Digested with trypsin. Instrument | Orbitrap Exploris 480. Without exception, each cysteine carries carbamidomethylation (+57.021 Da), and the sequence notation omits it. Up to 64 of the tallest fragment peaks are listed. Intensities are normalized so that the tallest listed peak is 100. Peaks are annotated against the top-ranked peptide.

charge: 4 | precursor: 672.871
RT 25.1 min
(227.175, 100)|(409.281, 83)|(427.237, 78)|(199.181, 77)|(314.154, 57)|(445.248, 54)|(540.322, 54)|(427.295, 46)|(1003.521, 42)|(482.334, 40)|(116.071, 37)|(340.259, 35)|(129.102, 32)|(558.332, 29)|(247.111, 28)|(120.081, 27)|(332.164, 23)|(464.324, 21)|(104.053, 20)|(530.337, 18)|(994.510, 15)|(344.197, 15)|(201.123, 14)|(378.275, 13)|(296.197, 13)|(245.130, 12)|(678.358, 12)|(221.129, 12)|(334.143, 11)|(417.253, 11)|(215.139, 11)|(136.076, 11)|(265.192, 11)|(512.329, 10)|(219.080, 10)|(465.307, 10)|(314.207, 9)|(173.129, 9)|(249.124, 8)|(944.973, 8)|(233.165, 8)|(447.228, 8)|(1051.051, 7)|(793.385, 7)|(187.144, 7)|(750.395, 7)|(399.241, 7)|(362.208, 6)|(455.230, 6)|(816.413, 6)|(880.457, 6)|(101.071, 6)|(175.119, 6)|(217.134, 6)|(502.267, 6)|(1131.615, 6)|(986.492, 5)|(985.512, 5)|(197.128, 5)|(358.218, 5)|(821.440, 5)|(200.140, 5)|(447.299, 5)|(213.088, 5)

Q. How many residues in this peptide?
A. Residues: 22.

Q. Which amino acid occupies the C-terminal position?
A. The residue is arginine (R).

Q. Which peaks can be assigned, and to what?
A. y_1 175.119 | y_5 678.358 | y_6 793.385 | y_8 1003.521 | y_8++ 502.267 | y_9 1131.615 | y_13++ 816.413 | y_14++ 880.457 | y_15++ 944.973 | y_16++ 994.510 | y_17++ 1051.051 | y_20+++ 821.440 | b_2 227.175 | b_3 340.259 | y_8-H2O 985.512 | y_8-NH3 986.492 | a_2 199.181 | int(LTF-H2O) 344.197 | int(LTF) 362.208 | imm. Q 101.071 | imm. F 120.081

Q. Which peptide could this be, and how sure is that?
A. {"ILLTFIVEKENQEKPLDFENIR": "confident"}